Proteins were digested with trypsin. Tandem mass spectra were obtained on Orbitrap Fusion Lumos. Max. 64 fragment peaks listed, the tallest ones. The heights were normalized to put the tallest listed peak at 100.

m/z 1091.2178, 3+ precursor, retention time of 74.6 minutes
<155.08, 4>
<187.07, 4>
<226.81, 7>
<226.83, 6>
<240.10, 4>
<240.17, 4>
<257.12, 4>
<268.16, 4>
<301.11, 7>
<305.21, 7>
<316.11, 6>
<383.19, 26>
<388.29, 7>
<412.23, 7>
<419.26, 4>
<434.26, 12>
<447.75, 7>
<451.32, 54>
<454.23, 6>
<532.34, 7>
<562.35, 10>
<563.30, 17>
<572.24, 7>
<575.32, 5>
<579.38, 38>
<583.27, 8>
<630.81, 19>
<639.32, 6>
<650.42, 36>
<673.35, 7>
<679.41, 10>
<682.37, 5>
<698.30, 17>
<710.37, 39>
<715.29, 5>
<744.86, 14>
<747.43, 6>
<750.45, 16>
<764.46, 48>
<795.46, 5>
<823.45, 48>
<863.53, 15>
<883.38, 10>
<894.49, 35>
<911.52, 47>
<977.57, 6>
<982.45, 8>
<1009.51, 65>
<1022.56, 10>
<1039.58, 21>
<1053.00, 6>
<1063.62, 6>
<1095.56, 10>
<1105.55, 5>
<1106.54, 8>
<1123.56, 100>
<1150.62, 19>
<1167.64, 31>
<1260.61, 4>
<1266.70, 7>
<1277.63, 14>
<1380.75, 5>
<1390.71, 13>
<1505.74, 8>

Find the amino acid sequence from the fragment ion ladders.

The precursor at m/z 1091.2178, charge 3+, has a neutral mass of 3270.632 Da.

Reading from the C-terminal end, the y series starts at water plus a proton (19.018):
y1 451.32: +432.30 = K(+304.21)
y2 579.38: +128.06 = Q
y3 650.42: +71.04 = A
y4 764.46: +114.04 = N
y5 911.52: +147.06 = F
y6 1039.58: +128.06 = Q
y7 1167.64: +128.06 = Q
y8 1266.70: +99.06 = V
y9 1380.75: +114.05 = N
Last y ion to MH+: 1890.89 = a gap that this step does not resolve

From the N-terminus, the b series, with one proton (1.007) as its origin:
b1 434.26: +433.25 = E with the terminal +304.21
b2 563.30: +129.04 = E
b3 710.37: +147.07 = F
b4 823.45: +113.08 = L/I
b5 894.49: +71.04 = A
b6 1009.51: +115.02 = D
b7 1123.56: +114.05 = N
b9 1277.63: +154.07 = a gap (could be G + P, in either order)
b10 1390.71: +113.08 = L/I
b11 1505.74: +115.03 = D

Across the two ladders, b 1505.74 to the complement of y 1380.75: 386.16 = a gap that this step does not resolve

Putting the steps together: (tmtpro)-EEFLADN[gap 154.07]LD[gap 386.16]NVQQFNAQK(tmtpro). This is not a full sequence. Leu and Ile weigh the same, so both are written L.

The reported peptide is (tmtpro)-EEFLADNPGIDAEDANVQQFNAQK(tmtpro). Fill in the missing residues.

The gap of 154.07 is PG, calculated 154.074.
The gap of 386.16 is AEDA, calculated 386.144.
Calculated mass 3270.629 Da; observed 3270.632 Da.

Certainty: very strong
Ion assignments: 155.08 is internal-PG, 187.07 is internal-AD, 257.12 is internal-QQ, 268.16 is internal-PGI, 301.11 is internal-ADN, 305.21 is intact tag, 316.11 is internal-DAE, 383.19 is internal-PGID, 434.26 is b1, 451.32 is y1, 454.23 is internal-PGIDA, 562.35 is y2-NH3, 563.30 is b2, 579.38 is y2, 583.27 is internal-PGIDAE, 650.42 is y3, 682.37 is a3, 710.37 is b3, 747.43 is y4-NH3, 764.46 is y4, 795.46 is a4, 823.45 is b4, 894.49 is b5, 911.52 is y5, 1009.51 is b6, 1022.56 is y6-NH3, 1039.58 is y6, 1095.56 is a7, 1105.55 is b7-H2O, 1106.54 is b7-NH3, 1123.56 is b7, 1150.62 is y7-NH3, 1167.64 is y7, 1260.61 is b9-NH3, 1266.70 is y8, 1277.63 is b9, 1380.75 is y9, 1390.71 is b10, 1505.74 is b11